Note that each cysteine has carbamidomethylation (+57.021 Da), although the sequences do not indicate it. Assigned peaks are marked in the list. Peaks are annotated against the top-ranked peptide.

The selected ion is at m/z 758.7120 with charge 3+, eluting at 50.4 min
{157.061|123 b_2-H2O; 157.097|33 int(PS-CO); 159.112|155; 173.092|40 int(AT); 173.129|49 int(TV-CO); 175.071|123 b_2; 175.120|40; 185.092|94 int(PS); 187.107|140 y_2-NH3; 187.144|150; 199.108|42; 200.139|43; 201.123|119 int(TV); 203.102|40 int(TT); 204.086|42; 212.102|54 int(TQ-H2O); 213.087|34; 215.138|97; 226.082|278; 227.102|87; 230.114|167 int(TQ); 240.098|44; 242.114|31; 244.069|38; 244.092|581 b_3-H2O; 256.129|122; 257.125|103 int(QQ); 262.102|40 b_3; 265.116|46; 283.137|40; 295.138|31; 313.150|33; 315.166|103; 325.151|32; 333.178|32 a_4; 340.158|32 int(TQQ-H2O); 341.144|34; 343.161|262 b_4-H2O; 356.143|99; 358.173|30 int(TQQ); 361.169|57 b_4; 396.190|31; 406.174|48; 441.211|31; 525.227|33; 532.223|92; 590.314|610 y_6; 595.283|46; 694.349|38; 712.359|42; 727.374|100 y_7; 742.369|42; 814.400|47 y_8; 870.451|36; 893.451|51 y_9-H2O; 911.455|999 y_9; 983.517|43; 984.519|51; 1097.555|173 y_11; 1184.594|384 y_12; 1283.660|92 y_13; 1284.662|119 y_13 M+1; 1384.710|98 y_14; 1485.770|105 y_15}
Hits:
  SSSVATQQTTVSSVPSHPSTTGK - 99%
Modifications: none
Precursor error: +0.3 ppm
Explained intensity: 69%
Backbone bonds with an ion: 12 of 22
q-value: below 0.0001
Protein: Nebulin isoform X1 (neb, A0AC58GGB3)
Location: 6249-6271
Organism: Danio rerio
Neutral mass: 2273.114 Da

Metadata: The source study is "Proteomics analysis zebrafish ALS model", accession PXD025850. This one is from Danio rerio. The sample: material: whole larvae; time: 6 days post fertilization. The protein sample was treated with trypsin for digestion. Tandem mass spectra were obtained on Q Exactive.